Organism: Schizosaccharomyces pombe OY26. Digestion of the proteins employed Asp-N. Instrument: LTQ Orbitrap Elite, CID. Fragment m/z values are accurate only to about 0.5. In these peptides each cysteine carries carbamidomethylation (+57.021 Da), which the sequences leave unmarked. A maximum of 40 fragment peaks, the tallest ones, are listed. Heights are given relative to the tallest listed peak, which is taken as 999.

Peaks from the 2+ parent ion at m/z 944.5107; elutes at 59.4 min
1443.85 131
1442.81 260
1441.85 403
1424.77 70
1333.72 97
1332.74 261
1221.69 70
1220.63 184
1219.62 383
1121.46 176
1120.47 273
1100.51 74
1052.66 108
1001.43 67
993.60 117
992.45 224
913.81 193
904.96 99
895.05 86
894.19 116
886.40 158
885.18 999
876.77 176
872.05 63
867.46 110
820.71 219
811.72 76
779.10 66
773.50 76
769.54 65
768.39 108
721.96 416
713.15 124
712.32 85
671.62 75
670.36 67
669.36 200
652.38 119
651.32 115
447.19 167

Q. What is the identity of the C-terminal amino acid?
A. Threonine, T.

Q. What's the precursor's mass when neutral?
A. By the relation M = (m/z − 1.00728) × 2, M is 1887.007 Da.

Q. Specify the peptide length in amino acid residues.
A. It has 17 residues.

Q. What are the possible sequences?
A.
1. (+42.01)-SALNKIVKRSSSQPTET, very strong

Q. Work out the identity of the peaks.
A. 447.19 is y4; 651.32 is b6-H2O; 652.38 is b6-NH3; 669.36 is b6; 670.36 is b6 iso1; 768.39 is b7; 769.54 is b7 iso1; 779.10 is y14-H2O^2+; 820.71 is b15^2+; 885.18 is b16^2+; 992.45 is y9; 993.60 is y9 iso1; 1052.66 is b9; 1120.47 is y10; 1121.46 is y10 iso1; 1219.62 is y11; 1220.63 is y11 iso1; 1332.74 is y12; 1333.72 is y12 iso1; 1424.77 is b13-NH3; 1441.85 is b13